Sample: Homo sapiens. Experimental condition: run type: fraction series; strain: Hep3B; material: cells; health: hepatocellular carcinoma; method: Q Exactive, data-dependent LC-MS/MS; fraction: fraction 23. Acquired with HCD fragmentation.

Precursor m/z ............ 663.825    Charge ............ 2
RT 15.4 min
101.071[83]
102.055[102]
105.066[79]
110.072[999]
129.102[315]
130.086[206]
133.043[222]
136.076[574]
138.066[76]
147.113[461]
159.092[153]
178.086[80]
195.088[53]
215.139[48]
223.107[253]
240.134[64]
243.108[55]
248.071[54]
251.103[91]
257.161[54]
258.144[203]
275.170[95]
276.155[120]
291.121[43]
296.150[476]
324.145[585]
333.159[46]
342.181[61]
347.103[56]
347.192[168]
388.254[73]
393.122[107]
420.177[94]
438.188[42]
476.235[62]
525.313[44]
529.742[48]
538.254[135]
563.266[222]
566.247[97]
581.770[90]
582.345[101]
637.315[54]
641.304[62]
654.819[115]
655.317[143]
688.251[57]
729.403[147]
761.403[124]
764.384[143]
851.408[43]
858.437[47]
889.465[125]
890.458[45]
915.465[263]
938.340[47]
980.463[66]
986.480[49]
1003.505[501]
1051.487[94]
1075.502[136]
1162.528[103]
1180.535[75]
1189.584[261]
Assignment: HWNQVVSEAEK [0.99]
Formula: C58H87N17O19
Calculated mass: 1325.6364 Da
Source protein: All trans-polyprenyl-diphosphate synthase PDSS2 (PDSS2, Q86YH6)
Protein positions: 48-58
Taxon: Homo sapiens
Measured neutral mass: 1325.635 Da
Annotated peaks:
- 101.071: imm Q
- 102.055: imm E
- 110.072: imm H
- 129.102: y_1-18
- 130.086: y_1-17
- 147.113: y_1
- 159.092: imm W
- 243.108: internal-NQ
- 258.144: y_2-18
- 276.155: y_2
- 296.150: a_2
- 324.145: b_2
- 333.159: b_5(2+)
- 347.192: y_3
- 420.177: b_3-18
- 438.188: b_3
- 476.235: y_4
- 538.254: a_4
- 563.266: y_5
- 566.247: b_4
- 581.770: b_10-18(2+)
- 654.819: parent-18(2+)
- 655.317: parent-17(2+)
- 761.403: y_7
- 764.384: b_6
- 851.408: b_7
- 889.465: y_8
- 980.463: b_8
- 986.480: y_9-17
- 1003.505: y_9
- 1051.487: b_9
- 1162.528: b_10-18
- 1180.535: b_10
- 1189.584: y_10
Probably mixed in: YSC(+57.02)GEFGHIQK (2+), giving b_2 251.103, y_2 275.170, y_3 388.254, y_4 525.313, y_6 729.403, y_8 915.465, b_8 938.340, y_9 1075.502